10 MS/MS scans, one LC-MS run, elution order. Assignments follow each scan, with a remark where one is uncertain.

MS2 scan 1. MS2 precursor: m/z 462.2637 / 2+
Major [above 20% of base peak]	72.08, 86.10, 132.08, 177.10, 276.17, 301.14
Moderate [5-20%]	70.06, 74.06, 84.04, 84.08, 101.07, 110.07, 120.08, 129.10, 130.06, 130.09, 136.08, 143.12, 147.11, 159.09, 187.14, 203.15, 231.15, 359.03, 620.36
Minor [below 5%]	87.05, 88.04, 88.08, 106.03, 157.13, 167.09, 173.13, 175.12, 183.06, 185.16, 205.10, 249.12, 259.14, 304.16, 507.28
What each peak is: 147.11 is y1 +K, 507.28 is y5, 620.36 is y6 +I, 205.10 is b1 +[+57.0215]-F, 304.16 is b2 +V, 129.10 is y1-H2O, 130.09 is y1-NH3, 177.10 is a1, 276.17 is a2, 72.08 is imm. V, 74.06 is imm. T, 84.08 is imm. K-NH3, 86.10 is imm. L/I, 120.08 is imm. F
Top hit: [+57.0215]-FVIATSTK
Confidence: low
Lower-ranked matches: -

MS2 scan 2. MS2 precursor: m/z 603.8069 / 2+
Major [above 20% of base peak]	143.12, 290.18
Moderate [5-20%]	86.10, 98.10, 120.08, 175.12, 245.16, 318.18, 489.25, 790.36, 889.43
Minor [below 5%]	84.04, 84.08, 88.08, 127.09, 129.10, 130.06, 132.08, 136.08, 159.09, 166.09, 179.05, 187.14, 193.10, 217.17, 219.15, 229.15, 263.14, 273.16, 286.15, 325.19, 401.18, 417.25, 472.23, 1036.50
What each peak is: 175.12 is y1 +R, 489.25 is y3 +WQ, 790.36 is y5 +WD, 889.43 is y6 +V, 1036.50 is y7 +F, 318.18 is b2 +[+57.0215]-IF, 417.25 is b3 +V, 286.15 is y2-NH3, 472.23 is y3-NH3, 143.12 is a1, 290.18 is a2, 401.18 is internal VWD, 84.04 is imm. Q-NH3, 86.10 is imm. L/I, 120.08 is imm. F, 159.09 is imm. W
Top hit: [+57.0215]-IFVWDWQR
Confidence: high
Lower-ranked matches: -
Formula: C59H79N15O13
Monoisotopic mass: 1205.5982 Da

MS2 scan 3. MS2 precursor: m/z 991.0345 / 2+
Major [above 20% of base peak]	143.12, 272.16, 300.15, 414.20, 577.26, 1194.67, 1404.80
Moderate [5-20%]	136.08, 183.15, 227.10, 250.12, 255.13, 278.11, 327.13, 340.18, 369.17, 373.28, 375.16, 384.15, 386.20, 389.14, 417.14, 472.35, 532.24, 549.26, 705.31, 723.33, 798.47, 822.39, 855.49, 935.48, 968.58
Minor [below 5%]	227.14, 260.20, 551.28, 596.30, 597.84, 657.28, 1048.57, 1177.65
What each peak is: 260.20 is y2 +LK, 373.28 is y3 +L, 472.35 is y4 +V, 798.47 is y7 +PND, 855.49 is y8 +G, 968.58 is y9 +L, 1194.67 is y11 +PE, 597.84 is y11++, 1404.80 is y13 +PI, 300.15 is b2 +[+57.0215]-LE, 414.20 is b3 +N, 577.26 is b4 +Y, 1177.65 is y11-NH3, 657.28 is b5-NH3, 143.12 is a1, 272.16 is a2, 386.20 is a3, 549.26 is a4, 227.10 is internal PE, 250.12 is internal NY-CO, 278.11 is internal NY, 327.13 is internal PND, 340.18 is internal IPE, 375.16 is internal NYP, 384.15 is internal GPND, 136.08 is imm. Y
Top hit: [+57.0215]-LENYPIPELGPNDVLLK
Confidence: moderate
Lower-ranked matches: -

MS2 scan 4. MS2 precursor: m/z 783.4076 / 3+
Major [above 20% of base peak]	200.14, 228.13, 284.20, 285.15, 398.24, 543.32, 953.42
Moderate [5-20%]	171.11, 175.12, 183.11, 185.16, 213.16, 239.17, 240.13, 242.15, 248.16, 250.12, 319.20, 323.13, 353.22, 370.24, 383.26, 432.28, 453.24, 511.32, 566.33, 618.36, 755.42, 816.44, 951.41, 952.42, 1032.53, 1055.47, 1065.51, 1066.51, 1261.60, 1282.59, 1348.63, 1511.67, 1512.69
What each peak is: 248.16 is y2 +TK, 319.20 is y3 +A, 432.28 is y4 +L, 618.36 is y5 +W, 755.42 is y6 +H, 1032.53 is y8 +YN, 1261.60 is y10 +ND, 1348.63 is y11 +S, 228.13 is b2 +[+57.0215]-VA, 285.15 is b3 +G, 398.24 is b4 +L, 511.32 is b5 +L, 200.14 is a2, 370.24 is a4, 171.11 is internal GL, 185.16 is internal LV-CO, 213.16 is internal LV, 242.15 is internal AGL, 284.20 is internal GLL, 383.26 is internal GLLV
Top hit: [+57.0215]-VAGLLVLNYSNDYNHWLATK
Confidence: moderate
Lower-ranked matches: -

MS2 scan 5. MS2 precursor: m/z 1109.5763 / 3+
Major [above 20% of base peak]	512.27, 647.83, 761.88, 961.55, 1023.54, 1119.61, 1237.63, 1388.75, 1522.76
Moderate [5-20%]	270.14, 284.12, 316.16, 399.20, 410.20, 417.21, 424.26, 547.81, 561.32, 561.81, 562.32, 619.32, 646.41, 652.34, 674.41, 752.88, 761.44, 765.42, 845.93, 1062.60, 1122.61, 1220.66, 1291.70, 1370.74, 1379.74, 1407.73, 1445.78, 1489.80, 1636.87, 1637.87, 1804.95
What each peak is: 652.34 is y6, 765.42 is y7 +L, 961.55 is y9 +PV, 1062.60 is y10 +T, 1119.61 is y11 +G, 1220.66 is y12 +T, 1291.70 is y13 +A, 1388.75 is y14 +P, 1489.80 is y15 +T, 1636.87 is y16 +F, 1804.95 is y18 +PA, 424.26 is b3 +[+57.0215]-RPI, 561.32 is b4 +H, 674.41 is b5 +L, 761.44 is b6 +S, 1023.54 is b8 +FD, 512.27 is b8++, 1122.61 is b9 +V, 561.81 is b9++, 1237.63 is b10 +D, 619.32 is b10++, 647.83 is b11++ +G, 1407.73 is b12 +L, 1522.76 is b13 +D, 761.88 is b13++, 845.93 is b15++ +PA, 1370.74 is y14-H2O, 752.88 is b13-H2O++, 646.41 is a5, 1379.74 is a12, 270.14 is internal TPA, 284.12 is internal DPA, 316.16 is internal PAF, 417.21 is internal PAFT, 1637.87 is y16 M+1
Top hit: [+57.0215]-RPIHLSFDVDGLDPAFTPATGTPVLGGLSYR
Confidence: moderate
Lower-ranked matches: -

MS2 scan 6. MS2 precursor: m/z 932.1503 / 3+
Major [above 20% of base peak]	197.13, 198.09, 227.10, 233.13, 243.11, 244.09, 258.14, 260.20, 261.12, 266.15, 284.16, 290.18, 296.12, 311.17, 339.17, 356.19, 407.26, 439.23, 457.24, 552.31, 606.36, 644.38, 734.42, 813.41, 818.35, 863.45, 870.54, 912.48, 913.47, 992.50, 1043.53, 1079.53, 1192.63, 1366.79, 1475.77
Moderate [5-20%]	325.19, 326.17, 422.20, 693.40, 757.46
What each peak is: 260.20 is y2 +LK, 407.26 is y3 +F, 606.36 is y5 +AQ, 734.42 is y6 +Q, 863.45 is y7 +E, 992.50 is y8 +E, 1079.53 is y9 +S, 1192.63 is y10 +L, 1475.77 is y13 +PSV, 243.11 is b2 +[+57.0215]-GQ, 356.19 is b3 +L, 457.24 is b4 +T, 813.41 is b7 +IDQ, 912.48 is b8 +V, 339.17 is b3-NH3, 439.23 is b4-H2O, 552.31 is b5-H2O, 233.13 is internal PY-CO, 244.09 is internal DQ, 261.12 is internal PY, 266.15 is internal PSV-H2O, 284.16 is internal PSV
Top hit: [+57.0215]-GQLTIDQVFPYPSVLSEEQAQFLK
Confidence: moderate
Lower-ranked matches: -

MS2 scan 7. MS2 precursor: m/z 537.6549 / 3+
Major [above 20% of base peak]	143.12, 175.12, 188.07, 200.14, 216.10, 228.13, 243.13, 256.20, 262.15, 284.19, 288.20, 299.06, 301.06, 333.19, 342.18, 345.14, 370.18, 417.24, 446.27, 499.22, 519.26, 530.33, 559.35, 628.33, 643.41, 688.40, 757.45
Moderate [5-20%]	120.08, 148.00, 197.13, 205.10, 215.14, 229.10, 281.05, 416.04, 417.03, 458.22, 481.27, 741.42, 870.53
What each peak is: 175.12 is y1 +R, 288.20 is y2 +L, 417.24 is y3 +E, 530.33 is y4 +I, 643.41 is y5 +L, 757.45 is y6 +N, 870.53 is y7 +L, 284.19 is b2 +[+57.0215]-II, 628.33 is b5 +SQE, 481.27 is b4-H2O, 143.12 is a1, 256.20 is a2, 345.14 is internal SQE, 458.22 is internal ISQE
Top hit: [+57.0215]-IISQEILNLIELR
Confidence: moderate
Lower-ranked matches: -

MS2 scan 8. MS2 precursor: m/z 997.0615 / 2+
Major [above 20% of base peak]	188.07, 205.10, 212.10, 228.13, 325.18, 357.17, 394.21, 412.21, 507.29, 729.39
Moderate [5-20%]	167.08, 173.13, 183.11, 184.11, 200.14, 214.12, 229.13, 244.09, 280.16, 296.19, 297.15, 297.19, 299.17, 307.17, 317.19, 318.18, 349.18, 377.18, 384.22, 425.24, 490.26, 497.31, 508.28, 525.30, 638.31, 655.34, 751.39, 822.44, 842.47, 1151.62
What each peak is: 205.10 is y1 +W, 318.18 is y2 +L, 729.39 is y6, 842.47 is y7 +I, 228.13 is b2 +LN, 357.17 is b3 +E, 655.34 is b6 +IAN, 1151.62 is b11, 638.31 is b6-NH3, 751.39 is b7-NH3, 822.44 is b8-NH3, 200.14 is a2, 299.17 is internal IAN, 325.18 is internal IPN, 384.22 is internal AVNV, 412.21 is internal PNLS, 525.30 is internal PNLSL
Top hit: LNEIANLAVNVIPNLSLW
Confidence: high
Lower-ranked matches: -
Formula: C92H149N23O26
Monoisotopic mass: 1992.1044 Da

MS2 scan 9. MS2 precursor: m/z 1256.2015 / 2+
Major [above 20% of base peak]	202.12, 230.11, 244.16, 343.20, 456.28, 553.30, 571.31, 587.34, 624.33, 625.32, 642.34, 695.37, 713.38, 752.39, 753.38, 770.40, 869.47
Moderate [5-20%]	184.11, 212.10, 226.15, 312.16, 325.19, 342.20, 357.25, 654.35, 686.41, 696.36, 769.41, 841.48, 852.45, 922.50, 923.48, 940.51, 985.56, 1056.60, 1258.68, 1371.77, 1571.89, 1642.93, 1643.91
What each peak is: 244.16 is y2 +PK, 357.25 is y3 +I, 587.34 is y5 +TE, 686.41 is y6 +V, 985.56 is y9 +EAV, 1056.60 is y10 +A, 1258.68 is y12 +TT, 1371.77 is y13 +L, 1571.89 is y15 +SL, 1642.93 is y16 +A, 230.11 is b2 +[+57.0215]-TA, 343.20 is b3 +L, 456.28 is b4 +L, 571.31 is b5 +D, 642.34 is b6 +A, 713.38 is b7 +A, 770.40 is b8 +G, 869.47 is b9 +V, 940.51 is b10 +A, 226.15 is y2-H2O, 212.10 is b2-H2O, 325.19 is b3-H2O, 553.30 is b5-H2O, 624.33 is b6-H2O, 695.37 is b7-H2O, 752.39 is b8-H2O, 922.50 is b10-H2O, 202.12 is a2, 841.48 is a9, 342.20 is internal LLD
Top hit: [+57.0215]-TALLDAAGVASLLTTAEAVVTEIPK
Confidence: moderate
Lower-ranked matches: -

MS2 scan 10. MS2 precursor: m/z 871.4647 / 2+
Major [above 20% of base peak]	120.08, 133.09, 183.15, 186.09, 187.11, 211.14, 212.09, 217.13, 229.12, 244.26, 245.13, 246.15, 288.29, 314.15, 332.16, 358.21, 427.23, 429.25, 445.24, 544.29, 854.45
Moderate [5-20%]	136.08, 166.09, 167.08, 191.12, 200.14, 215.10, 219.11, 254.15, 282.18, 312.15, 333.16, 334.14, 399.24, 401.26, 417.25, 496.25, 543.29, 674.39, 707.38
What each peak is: 246.15 is y2 +NL, 674.39 is y6, 215.10 is b2 +DV, 312.15 is b3 +P, 229.12 is y2-NH3, 187.11 is a2, 314.15 is internal PFS-H2O, 332.16 is internal PFS, 333.16 is internal FAN, 358.21 is internal FPL, 429.25 is internal PLFA, 445.24 is internal PFSI, 543.29 is internal PLFAN, 707.38 is internal PFSIVY, 120.08 is imm. F, 136.08 is imm. Y
Top hit: DVPFSIVYFPLFANL
Confidence: very low
Lower-ranked matches: -

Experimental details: Runs compare knockout and wild-type samples across two acquisition batches. The later batch pairs liver and lung samples from individual knockout and wild-type animals; the earlier batch splits samples into H and L groups. The proteins had been digested by trypsin. How were the ions fragmented? By HCD.